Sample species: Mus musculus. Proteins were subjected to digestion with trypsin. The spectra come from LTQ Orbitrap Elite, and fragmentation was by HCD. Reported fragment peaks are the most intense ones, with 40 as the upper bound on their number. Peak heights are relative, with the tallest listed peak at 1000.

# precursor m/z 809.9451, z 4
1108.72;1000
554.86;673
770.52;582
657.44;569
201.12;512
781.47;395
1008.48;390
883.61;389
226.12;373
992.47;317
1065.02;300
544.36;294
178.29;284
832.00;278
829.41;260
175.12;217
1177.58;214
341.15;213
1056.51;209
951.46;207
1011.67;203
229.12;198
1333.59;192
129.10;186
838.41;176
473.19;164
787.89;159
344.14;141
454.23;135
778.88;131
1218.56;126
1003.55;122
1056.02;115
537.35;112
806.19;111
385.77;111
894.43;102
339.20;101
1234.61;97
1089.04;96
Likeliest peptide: LC(cam)NYLSHHLTISPQSGNFRQLLLQRLK
P(correct): 60%
Observed mass: 3235.751 Da
Annotated peaks:
m/z 129.10: y1-H2O
m/z 385.77: y6²⁺
m/z 544.36: y4
m/z 657.44: y5
m/z 770.52: y6
m/z 883.61: y7
m/z 1011.67: y8
m/z 1177.58: b20²⁺